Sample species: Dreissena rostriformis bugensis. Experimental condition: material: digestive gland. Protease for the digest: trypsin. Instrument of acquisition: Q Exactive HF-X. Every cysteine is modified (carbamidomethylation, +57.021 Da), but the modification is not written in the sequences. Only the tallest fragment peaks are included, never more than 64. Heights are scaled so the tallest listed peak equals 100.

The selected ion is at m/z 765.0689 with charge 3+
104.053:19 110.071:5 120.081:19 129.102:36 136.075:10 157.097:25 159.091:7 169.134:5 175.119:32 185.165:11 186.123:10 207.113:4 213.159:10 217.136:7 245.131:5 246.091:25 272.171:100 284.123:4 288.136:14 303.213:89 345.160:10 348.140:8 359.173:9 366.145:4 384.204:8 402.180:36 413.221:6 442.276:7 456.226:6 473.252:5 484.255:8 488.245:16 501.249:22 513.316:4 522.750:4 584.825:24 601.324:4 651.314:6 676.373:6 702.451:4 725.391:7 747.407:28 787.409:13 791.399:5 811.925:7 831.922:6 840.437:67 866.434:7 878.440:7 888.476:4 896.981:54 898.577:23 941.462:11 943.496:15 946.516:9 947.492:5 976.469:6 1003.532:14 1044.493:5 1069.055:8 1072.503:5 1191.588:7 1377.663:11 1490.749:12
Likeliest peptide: (carb)-IMNVIGEPIDERGPIPTDKR
Estimated probability: 85%
Alternatives: anything else (15%)
Molecular formula: C98H165N29O32S
Calculated monoisotopic mass: 2292.1896 Da
Mass error: -2.1 ppm
Intensity explained: 57%
Observed mass: 2292.185 Da
Stretches of unproven order: P8-D10, E11-D18
Peak labels:
* 104.053 = imm. M
* 129.102 = a1
* 157.097 = b1
* 175.119 = y1
* 185.165 = internal-VI-CO
* 213.159 = internal-VI
* 246.091 = internal-MN
* 284.123 = internal-GEP
* 288.136 = b2
* 303.213 = y2
* 345.160 = internal-MNV
* 402.180 = b3
* 473.252 = a4
* 501.249 = b4
* 584.825 = y10^2
* 747.407 = y13^2
* 811.925 = y14^2
* 831.922 = y15-NH3^2
* 840.437 = y15^2
* 896.981 = y16^2
* 946.516 = y17^2
* 1003.532 = y18^2
* 1069.055 = y19^2